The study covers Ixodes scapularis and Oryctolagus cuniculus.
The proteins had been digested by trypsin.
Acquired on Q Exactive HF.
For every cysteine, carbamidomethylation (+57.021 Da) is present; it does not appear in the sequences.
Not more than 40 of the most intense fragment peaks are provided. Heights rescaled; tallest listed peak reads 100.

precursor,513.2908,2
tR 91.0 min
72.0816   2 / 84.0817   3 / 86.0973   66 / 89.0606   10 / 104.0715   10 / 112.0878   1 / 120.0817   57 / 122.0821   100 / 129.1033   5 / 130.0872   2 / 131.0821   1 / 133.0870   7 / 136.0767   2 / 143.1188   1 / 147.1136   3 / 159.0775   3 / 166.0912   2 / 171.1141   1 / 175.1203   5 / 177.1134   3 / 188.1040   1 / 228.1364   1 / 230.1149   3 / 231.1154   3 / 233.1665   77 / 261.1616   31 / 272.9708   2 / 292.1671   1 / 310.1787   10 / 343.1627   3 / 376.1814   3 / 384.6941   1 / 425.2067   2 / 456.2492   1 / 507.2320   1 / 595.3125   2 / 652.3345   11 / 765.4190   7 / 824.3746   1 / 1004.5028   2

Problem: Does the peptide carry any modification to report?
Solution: No, none.

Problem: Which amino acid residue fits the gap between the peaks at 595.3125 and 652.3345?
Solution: Taking the difference yields 57.0220, in agreement with glycine (G), residue mass 57.0215.

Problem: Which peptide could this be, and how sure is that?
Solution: LFIGGLDYK
Chance of being right: 99%
Lower-ranked matches: n/a

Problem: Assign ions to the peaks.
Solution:
ion	m/z
y1	147.1136
y2	310.1787
y3	425.2067
y5	595.3125
y6	652.3345
y7	765.4190
b2	261.1616
y1-18	129.1033
y1-17	130.0872
y2-18	292.1671
a2	233.1665
internal IG-28	143.1188
internal IG	171.1141
internal IGG	228.1364
internal GGLD	343.1627
immonium K-17	84.0817
immonium L/I	86.0973
immonium F	120.0817
immonium Y	136.0767